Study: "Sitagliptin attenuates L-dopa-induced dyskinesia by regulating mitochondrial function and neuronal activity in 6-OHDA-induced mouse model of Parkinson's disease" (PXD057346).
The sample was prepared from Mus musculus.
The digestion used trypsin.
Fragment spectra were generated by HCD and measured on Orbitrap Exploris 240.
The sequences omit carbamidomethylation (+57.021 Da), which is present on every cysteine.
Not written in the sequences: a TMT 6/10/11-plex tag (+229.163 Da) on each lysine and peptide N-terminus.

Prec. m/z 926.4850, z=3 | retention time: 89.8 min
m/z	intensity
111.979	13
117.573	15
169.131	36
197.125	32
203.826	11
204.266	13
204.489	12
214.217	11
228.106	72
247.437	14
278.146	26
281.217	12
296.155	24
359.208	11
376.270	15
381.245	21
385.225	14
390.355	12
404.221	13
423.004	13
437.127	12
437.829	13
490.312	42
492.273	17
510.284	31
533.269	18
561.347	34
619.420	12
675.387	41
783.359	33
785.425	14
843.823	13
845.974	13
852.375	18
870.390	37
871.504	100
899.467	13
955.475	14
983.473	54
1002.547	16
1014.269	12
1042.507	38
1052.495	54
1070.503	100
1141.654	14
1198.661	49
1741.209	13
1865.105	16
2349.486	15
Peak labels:
376.270 y1
490.312 y3
561.347 y4
675.387 y5
871.504 y7
1002.547 y8
1198.661 y10
359.208 b1
533.269 b3
783.359 b5
870.390 b6
983.473 b7
1070.503 b8
852.375 b6-H2O
1052.495 b8-H2O
955.475 a7
1042.507 a8
169.131 int PV-CO
197.125 int PV
278.146 int PPT-H2O
296.155 int PPT
510.284 int PPTLT
ID: ESSYSSLSPPTLTPVMPVNAGGK (99%)
Modifications: only the fixed ones
Molecular formula: C117[13C]8H203N27[15N]2O39S
Calculated mass: 2776.4723 Da
Matched intensity: 66%
Backbone bonds with an ion: 13 of 22
Protein: Probable JmjC domain-containing histone demethylation protein 2C (Jmjd1c, Q69ZK6)
Order taken from the database: Y4-S5, P9-T13, P14-V15, P17-V18